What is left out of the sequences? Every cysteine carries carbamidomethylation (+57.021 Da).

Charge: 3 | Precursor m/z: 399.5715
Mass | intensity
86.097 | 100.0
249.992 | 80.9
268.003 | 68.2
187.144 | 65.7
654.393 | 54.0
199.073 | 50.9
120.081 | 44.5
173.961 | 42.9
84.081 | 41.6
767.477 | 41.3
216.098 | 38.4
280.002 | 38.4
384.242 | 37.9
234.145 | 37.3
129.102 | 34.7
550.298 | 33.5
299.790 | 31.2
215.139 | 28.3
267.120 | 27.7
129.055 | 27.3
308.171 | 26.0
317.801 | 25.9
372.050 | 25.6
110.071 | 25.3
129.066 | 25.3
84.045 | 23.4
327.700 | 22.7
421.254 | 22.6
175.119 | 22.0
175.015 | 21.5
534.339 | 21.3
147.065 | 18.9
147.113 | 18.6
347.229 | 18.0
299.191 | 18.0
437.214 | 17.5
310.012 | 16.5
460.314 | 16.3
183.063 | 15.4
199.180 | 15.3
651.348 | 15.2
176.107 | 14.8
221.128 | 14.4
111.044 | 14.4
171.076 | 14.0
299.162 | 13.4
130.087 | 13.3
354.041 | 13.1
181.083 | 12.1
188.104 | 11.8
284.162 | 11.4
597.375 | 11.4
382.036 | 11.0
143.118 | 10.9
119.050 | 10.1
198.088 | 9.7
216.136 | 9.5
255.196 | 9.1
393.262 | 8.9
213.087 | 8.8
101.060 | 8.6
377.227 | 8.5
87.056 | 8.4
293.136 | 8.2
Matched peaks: 84.081 (K-NH3 immonium), 86.097 (L/I immonium), 87.056 (N immonium), 110.071 (H immonium), 129.102 (y1-H2O), 130.087 (y1-NH3), 147.113 (y1), 188.104 (a2), 198.088 (b2-H2O), 199.073 (b2-NH3), 216.098 (b2), 216.136 (y2-H2O), 234.145 (y2), 299.191 (y5++), 308.171 (internal-LGH), 327.700 (y6++), 347.229 (y3), 384.242 (y7++), 421.254 (internal-LLGH), 460.314 (y4), 597.375 (y5), 654.393 (y6), 767.477 (y7)
Shortlist:
1. TNTLLGHLISK (99%)
Chemical formula: C53H93N15O16
Mass error: +0.2 ppm

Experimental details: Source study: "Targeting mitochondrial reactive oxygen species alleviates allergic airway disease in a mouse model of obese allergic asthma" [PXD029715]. Species listed for the study: Bos taurus and Mus musculus. The study tests whether targeting mitochondrial reactive oxygen species with MitoQuinone alleviates house dust mite induced allergic airway disease in lean (low-fat diet) and obese (high-fat diet) mice. Lung lysates were enriched for cysteine-sulfenylated proteins to profile the airway oxidome across the PBS, HDM and HDM plus MitoQ groups in each diet. The sample: material: lung tissue; extract: DCP-Bio1 pull-down of cysteine-sulfenylated proteins. Proteolytic enzyme: trypsin. Data were collected on Q Exactive Plus.